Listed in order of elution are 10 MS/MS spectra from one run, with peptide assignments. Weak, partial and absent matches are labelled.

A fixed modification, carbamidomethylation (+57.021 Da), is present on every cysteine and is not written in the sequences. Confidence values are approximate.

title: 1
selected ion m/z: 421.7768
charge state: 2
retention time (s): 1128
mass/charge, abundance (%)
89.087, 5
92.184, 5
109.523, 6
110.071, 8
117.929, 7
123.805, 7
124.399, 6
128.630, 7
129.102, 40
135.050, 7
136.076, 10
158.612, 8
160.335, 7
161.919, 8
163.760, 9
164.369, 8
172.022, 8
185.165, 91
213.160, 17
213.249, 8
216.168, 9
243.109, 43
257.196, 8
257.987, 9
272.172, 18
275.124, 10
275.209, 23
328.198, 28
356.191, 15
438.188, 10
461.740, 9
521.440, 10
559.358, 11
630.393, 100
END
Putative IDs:
- VIAGNLKK: probable
Share of listed intensity explained: 61% | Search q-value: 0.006 | Observed mass: 841.539 Da
Assignments: 630.393 is y6 | 185.165 is a2 | 243.109 is int AGN | 129.102 is y1-H2O | 275.209 is y2 | 213.160 is b2 | 356.191 is int IAGN | 559.358 is y5 | 257.196 is y2-H2O

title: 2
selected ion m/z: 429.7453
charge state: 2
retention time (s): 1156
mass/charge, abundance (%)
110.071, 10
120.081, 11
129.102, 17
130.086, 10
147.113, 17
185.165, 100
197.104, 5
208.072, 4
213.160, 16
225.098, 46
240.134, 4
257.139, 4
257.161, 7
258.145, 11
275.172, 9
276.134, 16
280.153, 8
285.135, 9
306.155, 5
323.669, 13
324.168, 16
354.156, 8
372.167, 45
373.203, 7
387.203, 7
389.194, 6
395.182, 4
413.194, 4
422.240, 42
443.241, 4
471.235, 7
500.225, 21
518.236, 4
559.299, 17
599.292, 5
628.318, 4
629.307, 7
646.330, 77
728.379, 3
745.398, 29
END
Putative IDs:
- LVSHFQK: secure
Share of listed intensity explained: 94% | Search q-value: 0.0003 | Observed mass: 857.476 Da
Assignments: 185.165 is a2 | 646.330 is y5 | 225.098 is int SH | 372.167 is int SHF | 422.240 is y3 | 745.398 is y6 | 500.225 is int SHFQ | 129.102 is y1-H2O | 147.113 is y1 | 559.299 is y4 | 276.134 is int FQ | 324.168 is int VSH | 213.160 is b2 | 323.669 is y5^2+ | 120.081 is Imm-F | 258.145 is y2-NH3 | 130.086 is y1-NH3 | 110.071 is Imm-H | 275.172 is y2 | 285.135 is int HF | 280.153 is y4^2+ | 354.156 is int SHF-H2O | 471.235 is int VSHF | 629.307 is y5-NH3 | 257.161 is y2-H2O | 373.203 is y6^2+ | 306.155 is int VSH-H2O | 197.104 is int SH-CO | 628.318 is y5-H2O | 413.194 is int HFQ | 257.139 is int HF-CO | 728.379 is y6-NH3

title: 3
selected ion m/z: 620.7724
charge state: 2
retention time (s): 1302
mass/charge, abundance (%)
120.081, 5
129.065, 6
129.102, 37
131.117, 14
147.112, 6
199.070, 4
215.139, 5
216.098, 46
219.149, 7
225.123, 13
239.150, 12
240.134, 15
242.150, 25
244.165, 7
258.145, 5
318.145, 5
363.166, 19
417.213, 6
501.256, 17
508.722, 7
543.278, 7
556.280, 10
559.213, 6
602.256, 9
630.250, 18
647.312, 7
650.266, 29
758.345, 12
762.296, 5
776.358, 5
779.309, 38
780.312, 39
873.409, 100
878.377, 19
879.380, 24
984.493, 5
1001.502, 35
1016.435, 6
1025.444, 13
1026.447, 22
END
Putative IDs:
- TNFVEGCSNGR: probable
Share of listed intensity explained: 26% | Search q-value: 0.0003 | Observed mass: 1239.530 Da
Assignments: 216.098 is b2 | 779.309 is y7 | 650.266 is y6 | 363.166 is b3 | 878.377 is y8 | 1025.444 is y9 | 120.081 is Imm-F | 199.070 is b2-NH3

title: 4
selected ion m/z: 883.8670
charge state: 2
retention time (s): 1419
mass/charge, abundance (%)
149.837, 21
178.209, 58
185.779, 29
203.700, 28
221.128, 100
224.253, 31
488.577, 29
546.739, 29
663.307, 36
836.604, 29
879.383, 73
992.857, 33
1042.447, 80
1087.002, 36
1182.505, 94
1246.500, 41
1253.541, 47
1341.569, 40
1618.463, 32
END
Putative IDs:
- TFNSAGM(ox)YTDESGNTR: probable
Share of listed intensity explained: 54% | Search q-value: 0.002 | Observed mass: 1765.719 Da
Assignments: 221.128 is a2 | 1182.505 is y11-CH4SO | 1042.447 is y9 | 879.383 is y8 | 1253.541 is y12-CH4SO | 1246.500 is y11 | 663.307 is y6

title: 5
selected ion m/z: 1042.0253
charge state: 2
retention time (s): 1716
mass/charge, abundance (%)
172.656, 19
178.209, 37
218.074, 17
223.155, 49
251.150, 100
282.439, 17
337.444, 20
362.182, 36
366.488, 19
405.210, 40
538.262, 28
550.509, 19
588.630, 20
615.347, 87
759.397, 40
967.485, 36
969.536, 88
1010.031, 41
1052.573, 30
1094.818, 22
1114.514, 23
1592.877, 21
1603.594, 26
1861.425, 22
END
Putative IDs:
- HLESAGTTAVM(ox)PLGSPIGSNK: probable
Share of listed intensity explained: 70% | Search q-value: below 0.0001 | Observed mass: 2082.036 Da
Assignments: 251.150 is b2 | 969.536 is y10 | 615.347 is y6 | 223.155 is a2 | 1010.031 is precursor-CH4SO^2+ | 405.210 is y4 | 759.397 is y8 | 362.182 is b3-H2O | 967.485 is b10 | 1052.573 is y11-CH4SO | 538.262 is b5 | 1114.514 is b11

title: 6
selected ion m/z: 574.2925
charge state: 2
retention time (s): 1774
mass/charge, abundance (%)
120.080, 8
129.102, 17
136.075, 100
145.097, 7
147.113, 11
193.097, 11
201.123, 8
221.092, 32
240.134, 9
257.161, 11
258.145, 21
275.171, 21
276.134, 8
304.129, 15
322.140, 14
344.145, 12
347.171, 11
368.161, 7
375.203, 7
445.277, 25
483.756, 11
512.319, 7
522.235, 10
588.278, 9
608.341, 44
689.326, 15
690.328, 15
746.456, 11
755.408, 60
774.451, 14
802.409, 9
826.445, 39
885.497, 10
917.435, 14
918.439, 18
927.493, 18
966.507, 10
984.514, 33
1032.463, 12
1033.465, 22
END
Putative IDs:
- YGTAFYGIQK: secure
Share of listed intensity explained: 71% | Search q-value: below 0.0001 | Observed mass: 1146.570 Da
Assignments: 136.075 is Imm-Y | 755.408 is y6 | 608.341 is y5 | 826.445 is y7 | 984.514 is y9 | 221.092 is b2 | 445.277 is y4 | 258.145 is y2-NH3 | 275.171 is y2 | 927.493 is y8 | 129.102 is y1-H2O | 304.129 is b3-H2O | 322.140 is b3 | 193.097 is a2 | 257.161 is y2-H2O | 483.756 is y9-H2O^2+ | 147.113 is y1 | 966.507 is y9-H2O | 522.235 is b5-H2O | 120.080 is Imm-F | 368.161 is int FYG
Probable co-eluting peptide: IDDLTYSYR (2+), giving 344.145 is b3 | 588.278 is y4 | 689.326 is y5 | 802.409 is y6 | 917.435 is y7 | 1032.463 is y8

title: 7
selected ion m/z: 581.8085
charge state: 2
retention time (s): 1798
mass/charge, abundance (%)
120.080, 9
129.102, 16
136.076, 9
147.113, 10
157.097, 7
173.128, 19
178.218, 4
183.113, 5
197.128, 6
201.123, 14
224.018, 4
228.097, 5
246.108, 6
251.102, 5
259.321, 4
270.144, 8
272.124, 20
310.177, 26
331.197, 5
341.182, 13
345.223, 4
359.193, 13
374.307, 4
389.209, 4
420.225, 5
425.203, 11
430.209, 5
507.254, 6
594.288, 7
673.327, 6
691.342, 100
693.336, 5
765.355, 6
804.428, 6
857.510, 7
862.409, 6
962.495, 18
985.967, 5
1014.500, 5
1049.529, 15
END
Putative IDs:
- ISSAIPSSWSK: secure
Share of listed intensity explained: 68% | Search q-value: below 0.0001 | Observed mass: 1161.602 Da
Assignments: 691.342 is y6 | 272.124 is int PSS | 173.128 is a2 | 962.495 is y9 | 129.102 is y1-H2O | 1049.529 is y10 | 201.123 is b2 | 341.182 is b4-H2O | 359.193 is b4 | 147.113 is y1 | 270.144 is b3-H2O | 594.288 is y5 | 507.254 is y4 | 804.428 is y7 | 246.108 is int SSA | 673.327 is y6-H2O | 228.097 is int SSA-H2O | 183.113 is b2-H2O | 420.225 is y3 | 331.197 is a4

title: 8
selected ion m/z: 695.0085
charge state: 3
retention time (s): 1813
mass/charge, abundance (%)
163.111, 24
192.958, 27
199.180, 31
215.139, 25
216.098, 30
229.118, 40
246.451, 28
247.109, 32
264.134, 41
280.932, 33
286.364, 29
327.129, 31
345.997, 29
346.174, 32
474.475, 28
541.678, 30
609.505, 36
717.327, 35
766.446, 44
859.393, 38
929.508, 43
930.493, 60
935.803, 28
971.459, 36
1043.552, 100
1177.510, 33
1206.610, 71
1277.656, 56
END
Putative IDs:
- QYVESQAAYNYYNTLKK: probable
Share of listed intensity explained: 49% | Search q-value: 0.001 | Observed mass: 2082.004 Da
Assignments: 1043.552 is y8 | 1206.610 is y9 | 1277.656 is y10 | 766.446 is y6 | 929.508 is y7 | 264.134 is a2 | 229.118 is int VE | 859.393 is b8-H2O | 717.327 is b6-H2O | 216.098 is int SQ | 215.139 is int TL

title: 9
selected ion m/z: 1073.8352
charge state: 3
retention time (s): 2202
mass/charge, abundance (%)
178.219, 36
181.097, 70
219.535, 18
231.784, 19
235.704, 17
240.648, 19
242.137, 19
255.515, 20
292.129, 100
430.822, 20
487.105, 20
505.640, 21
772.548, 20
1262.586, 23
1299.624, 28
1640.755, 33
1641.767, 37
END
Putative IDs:
- YQSGFITSNYQYKPENNTEYM(ox)LSANIK: uncertain
Observed mass: 3218.484 Da
Assignments: 292.129 is b2 | 1299.624 is y11 | 1262.586 is y21^2+

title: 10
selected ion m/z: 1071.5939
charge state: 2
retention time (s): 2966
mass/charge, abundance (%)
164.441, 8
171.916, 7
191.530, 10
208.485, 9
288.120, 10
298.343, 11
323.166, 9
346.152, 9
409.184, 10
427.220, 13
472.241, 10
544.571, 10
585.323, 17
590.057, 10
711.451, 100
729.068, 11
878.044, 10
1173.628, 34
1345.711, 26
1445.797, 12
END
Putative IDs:
- TGEILALVTAPSYDPGILVGR: probable
Share of listed intensity explained: 56% | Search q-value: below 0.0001 | Observed mass: 2141.173 Da
Assignments: 711.451 is y7 | 1173.628 is y11 | 1345.711 is y13 | 585.323 is b6 | 288.120 is b3

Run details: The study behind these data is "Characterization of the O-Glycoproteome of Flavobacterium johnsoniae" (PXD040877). The sample is from Flavobacterium johnsoniae UW101. Conditions of this sample: strain: UW101; extract: SDS-PAGE gel bands, trypsin digest. Enzyme: trypsin. What were the spectra measured on? Orbitrap Fusion Lumos.